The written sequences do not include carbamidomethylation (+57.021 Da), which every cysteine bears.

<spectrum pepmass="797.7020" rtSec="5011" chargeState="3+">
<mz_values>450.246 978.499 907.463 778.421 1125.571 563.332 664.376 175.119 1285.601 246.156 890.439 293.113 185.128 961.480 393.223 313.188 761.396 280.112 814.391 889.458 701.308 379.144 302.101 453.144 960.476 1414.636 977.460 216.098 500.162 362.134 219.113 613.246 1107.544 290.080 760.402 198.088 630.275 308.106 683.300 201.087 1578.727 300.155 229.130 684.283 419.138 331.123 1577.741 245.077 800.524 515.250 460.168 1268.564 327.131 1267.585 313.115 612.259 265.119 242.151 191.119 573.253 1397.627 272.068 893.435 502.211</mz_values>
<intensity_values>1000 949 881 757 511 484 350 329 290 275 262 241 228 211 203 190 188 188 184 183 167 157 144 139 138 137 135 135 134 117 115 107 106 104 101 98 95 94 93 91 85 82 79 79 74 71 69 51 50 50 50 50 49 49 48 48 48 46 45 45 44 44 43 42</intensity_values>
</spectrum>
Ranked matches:
* AIQSDEGLYECFAENTLGFAR, 99%
Chemical formula: C104H155N27O36S
Explained intensity: 92%
Cleavages seen: 17 of 20
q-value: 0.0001
Protein match: Peroxidasin (DPMN_039541, A0A9D4CW58)
Neutral mass: 2390.084 Da
Order taken from the database: A1-I2, S4-D5, E6-G7
Explained peaks: 175.119 (y(1)) | 246.156 (y(2)) | 393.223 (y(3)) | 450.246 (y(4)) | 563.332 (y(5)) | 664.376 (y(6)) | 778.421 (y(7)) | 907.463 (y(8)) | 978.499 (y(9)) | 1125.571 (y(10)) | 1285.601 (y(11)) | 1414.636 (y(12)) | 185.128 (b(2)) | 313.188 (b(3)) | 515.250 (b(5)) | 701.308 (b(7)) | 814.391 (b(8)) | 977.460 (b(9)) | 229.130 (y(2)-NH3) | 760.402 (y(7)-H2O) | 761.396 (y(7)-NH3) | 889.458 (y(8)-H2O) | 890.439 (y(8)-NH3) | 960.476 (y(9)-H2O) | 961.480 (y(9)-NH3) | 1107.544 (y(10)-H2O) | 1267.585 (y(11)-H2O) | 1268.564 (y(11)-NH3) | 1397.627 (y(12)-NH3) | 683.300 (b(7)-H2O) | 684.283 (b(7)-NH3) | 191.119 (int FA-CO) | 198.088 (int QS-H2O) | 201.087 (int AE) | 216.098 (int QS) | 219.113 (int FA) | 242.151 (int IQ) | 245.077 (int DE) | 265.119 (int YE-CO) | 272.068 (int EC-H2O) | 280.112 (int CF-CO) | 290.080 (int EC) | 293.113 (int YE) | 300.155 (int EGL) | 302.101 (int DEG) | 308.106 (int CF) | 313.115 (int QSD-H2O) | 331.123 (int QSD) | 379.144 (int CFA) | 453.144 (int YEC) | 460.168 (int QSDE)

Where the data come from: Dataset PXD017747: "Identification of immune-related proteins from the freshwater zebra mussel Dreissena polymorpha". The sample is from Dreissena polymorpha. The sample was digested using trypsin. The spectra were recorded on Q Exactive HF.